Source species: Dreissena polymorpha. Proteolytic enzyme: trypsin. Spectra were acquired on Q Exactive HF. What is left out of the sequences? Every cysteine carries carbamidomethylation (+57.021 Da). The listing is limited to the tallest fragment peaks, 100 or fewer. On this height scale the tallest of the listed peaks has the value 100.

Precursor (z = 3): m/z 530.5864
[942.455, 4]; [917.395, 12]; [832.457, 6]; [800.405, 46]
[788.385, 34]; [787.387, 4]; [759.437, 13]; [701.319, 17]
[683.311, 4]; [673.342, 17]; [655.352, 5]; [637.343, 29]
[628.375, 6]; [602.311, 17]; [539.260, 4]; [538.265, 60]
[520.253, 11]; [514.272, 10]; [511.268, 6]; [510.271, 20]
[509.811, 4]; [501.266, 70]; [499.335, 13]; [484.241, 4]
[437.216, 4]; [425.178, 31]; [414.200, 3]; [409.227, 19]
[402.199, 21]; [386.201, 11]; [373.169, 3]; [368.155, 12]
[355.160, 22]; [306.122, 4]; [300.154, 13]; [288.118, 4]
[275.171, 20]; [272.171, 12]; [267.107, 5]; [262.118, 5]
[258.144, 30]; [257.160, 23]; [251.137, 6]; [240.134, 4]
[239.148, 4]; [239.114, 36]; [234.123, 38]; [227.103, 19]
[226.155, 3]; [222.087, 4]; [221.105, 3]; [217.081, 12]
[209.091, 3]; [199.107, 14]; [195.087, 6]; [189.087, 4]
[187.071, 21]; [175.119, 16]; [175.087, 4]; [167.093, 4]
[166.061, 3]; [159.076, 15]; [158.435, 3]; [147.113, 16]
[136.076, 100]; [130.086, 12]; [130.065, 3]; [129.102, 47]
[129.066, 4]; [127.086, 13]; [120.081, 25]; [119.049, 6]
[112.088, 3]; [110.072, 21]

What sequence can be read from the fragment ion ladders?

Neutral mass 1588.737 Da (precursor m/z 530.5864, 3+).

y ladder (C-terminus first), start = water + proton (19.018):
y1 147.113: +128.095 = K
y2 275.171: +128.058 = Q
y4 501.266: +226.095 = a gap (could be E + P, in either order)
y5 602.311: +101.045 = T
y6 673.342: +71.031 = A
y7 788.385: +115.043 = D
The whole peptide (MH+) lies 801.36 above the last y ion, matching residues left unassigned

Take a proton (1.007) as the start and read the b series from the N-terminus:
b2 239.114: +238.107 = a gap (could be H + T, in either order)
b3 368.155: +129.041 = E
b4 425.178: +57.023 = G
b5 538.265: +113.087 = L/I
b6 701.319: +163.054 = Y
b8 917.395: +216.076 = a gap (could be D + T, or E + S, in either order)

Across the two ladders, b 701.319 to the complement of y 788.385: 101.05 = T

From these steps alone: [238.107 Da]EGLYTDAT[226.095 Da]QK. Any L could be I.

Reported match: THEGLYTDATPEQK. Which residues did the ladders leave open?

TH accounts for the 238.107 gap (calc. 238.107).
PE accounts for the 226.095 gap (calc. 226.095).
Total: 1588.737 Da calculated, 1588.737 Da from the precursor.

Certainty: 0.99
Peaks accounted for:
| m/z | ion |
|---|---|
| 110.072 | immonium H |
| 129.102 | y1-18 |
| 130.086 | y1-17 |
| 136.076 | immonium Y |
| 147.113 | y1 |
| 159.076 | EG-28 internal |
| 187.071 | EG internal |
| 189.087 | TD-28 internal |
| 199.107 | TP internal |
| 209.091 | PE-18 internal |
| 217.081 | TD internal |
| 221.105 | b2-18 |
| 227.103 | PE internal |
| 239.114 | b2 |
| 251.137 | y4^2 |
| 257.160 | y2-18 |
| 258.144 | y2-17 |
| 267.107 | HE internal |
| 275.171 | y2 |
| 288.118 | TDA internal |
| 300.154 | EGL internal |
| 355.160 | PEQ internal |
| 368.155 | b3 |
| 386.201 | y3-18 |
| 425.178 | b4 |
| 437.216 | HEGL internal |
| 484.241 | y4-17 |
| 501.266 | y4 |
| 520.253 | b5-18 |
| 538.265 | b5 |
| 602.311 | y5 |
| 673.342 | y6 |
| 683.311 | b6-18 |
| 701.319 | b6 |
| 788.385 | y7 |
| 917.395 | b8 |